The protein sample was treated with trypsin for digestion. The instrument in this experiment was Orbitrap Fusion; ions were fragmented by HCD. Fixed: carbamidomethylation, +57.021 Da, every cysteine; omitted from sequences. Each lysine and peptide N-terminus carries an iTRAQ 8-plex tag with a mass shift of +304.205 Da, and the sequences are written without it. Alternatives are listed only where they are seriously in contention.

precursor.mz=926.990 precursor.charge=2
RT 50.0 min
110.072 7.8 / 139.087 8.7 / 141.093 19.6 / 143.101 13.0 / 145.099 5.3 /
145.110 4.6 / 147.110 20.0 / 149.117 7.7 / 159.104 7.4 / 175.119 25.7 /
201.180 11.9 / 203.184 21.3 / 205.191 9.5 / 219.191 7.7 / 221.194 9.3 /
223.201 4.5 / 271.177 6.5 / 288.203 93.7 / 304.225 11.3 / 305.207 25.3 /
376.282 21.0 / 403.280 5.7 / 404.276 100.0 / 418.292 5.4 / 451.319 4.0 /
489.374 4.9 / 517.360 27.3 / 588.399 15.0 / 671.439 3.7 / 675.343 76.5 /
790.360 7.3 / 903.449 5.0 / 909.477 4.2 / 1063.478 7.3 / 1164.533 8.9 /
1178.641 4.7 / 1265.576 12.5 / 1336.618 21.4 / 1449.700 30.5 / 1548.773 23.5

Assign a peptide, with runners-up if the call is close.
VIATTCLDGSQDLR
Estimated probability: 99%

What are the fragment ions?
175.119 = y1; 271.177 = y2-NH3; 288.203 = y2; 376.282 = a1; 404.276 = b1; 489.374 = a2; 517.360 = b2; 588.399 = b3; 671.439 = b4-H2O; 675.343 = y6; 790.360 = y7; 903.449 = y8; 1063.478 = y9; 1164.533 = y10; 1178.641 = b8; 1265.576 = y11; 1336.618 = y12; 1449.700 = y13; 1548.773 = b12-NH3

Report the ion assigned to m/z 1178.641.
It is b8 at m/z 1178.641: the first 8 residues (VIATTCLD), charge 1+.